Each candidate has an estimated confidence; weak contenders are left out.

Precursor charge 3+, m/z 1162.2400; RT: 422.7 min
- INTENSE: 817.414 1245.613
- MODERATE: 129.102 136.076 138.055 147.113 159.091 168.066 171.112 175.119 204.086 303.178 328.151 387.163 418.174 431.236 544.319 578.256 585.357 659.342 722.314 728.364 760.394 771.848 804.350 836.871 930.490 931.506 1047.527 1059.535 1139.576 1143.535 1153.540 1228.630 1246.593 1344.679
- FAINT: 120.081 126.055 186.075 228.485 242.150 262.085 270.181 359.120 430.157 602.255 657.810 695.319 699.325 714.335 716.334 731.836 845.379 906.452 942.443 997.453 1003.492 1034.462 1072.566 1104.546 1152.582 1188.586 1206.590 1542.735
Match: VYNNSPEPINWVAIIQDDAVGEELGTDIQQR as its M+1 isotope
Match confidence: very likely
PTMs: none
Monoisotopic mass: 3482.6954 Da
Cleavages seen: 14 of 30
Taxon: Homo sapiens
Measured neutral mass: 3483.698 Da (M+1 peak)
Residues the ladder does not order: V1-S5, P6-E7, P8-A19
Interpreted peaks: 175.119 (y1), 303.178 (y2), 431.236 (y3), 544.319 (y4), 659.342 (y5), 760.394 (y6), 817.414 (y7), 930.490 (y8), 1059.535 (y9), 1188.586 (y10), 1245.613 (y11), 1344.679 (y12), 578.256 (b5), 804.350 (b7), 997.453 (b9-NH3), 171.112 (int(VA)), 242.150 (int(IQ)), 359.120 (int(QDD)), 430.157 (int(QDDA)), 136.076 (Y immonium), 159.091 (W immonium)

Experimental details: The sample originates from Homo sapiens. The sample: material: ejaculated spermatozoa. The proteins underwent trypsin digestion. Method used for fragmentation: HCD.